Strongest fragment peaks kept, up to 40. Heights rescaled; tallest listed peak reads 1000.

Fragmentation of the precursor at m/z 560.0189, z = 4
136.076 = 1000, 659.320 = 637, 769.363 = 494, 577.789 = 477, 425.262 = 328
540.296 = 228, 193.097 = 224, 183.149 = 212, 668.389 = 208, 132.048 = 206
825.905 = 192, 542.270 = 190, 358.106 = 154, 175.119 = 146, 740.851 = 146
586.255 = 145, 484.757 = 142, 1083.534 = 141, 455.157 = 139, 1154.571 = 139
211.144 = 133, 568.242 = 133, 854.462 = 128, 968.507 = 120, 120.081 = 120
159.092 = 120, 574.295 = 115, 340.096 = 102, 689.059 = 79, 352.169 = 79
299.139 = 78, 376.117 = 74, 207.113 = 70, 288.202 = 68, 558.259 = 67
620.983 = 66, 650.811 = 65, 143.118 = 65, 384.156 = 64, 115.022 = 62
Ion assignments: 175.119: y(1), 288.202: y(2), 425.262: y(3), 668.389: y(5), 854.462: y(6), 968.507: y(7), 484.757: y(7)^2, 1083.534: y(8), 542.270: y(8)^2, 1154.571: y(9), 577.789: y(9)^2, 659.320: y(10)^2, 740.851: y(11)^2, 769.363: y(12)^2, 825.905: y(13)^2, 620.983: y(15)^3, 650.811: y(10)-NH3^2, 183.149: internal-PL-CO, 211.144: internal-PL, 384.156: internal-GYY, 136.076: imm(Y), 159.092: imm(W)
Hits:
#1 ESC(cam)PLLGYYADNWKDHLR [0.99]
Molecular formula: C100H145N27O30S
Monoisotopic mass: 2236.0371 Da
Share of listed intensity explained: 71%
Bonds covered: 13 of 17
Observed mass: 2236.046 Da
Order not shown by the fragments: E1-C3, P4-L5, K14-D15

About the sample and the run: The analysed material came from Homo sapiens. Enzyme used for proteolysis: trypsin. Fragmentation: HCD.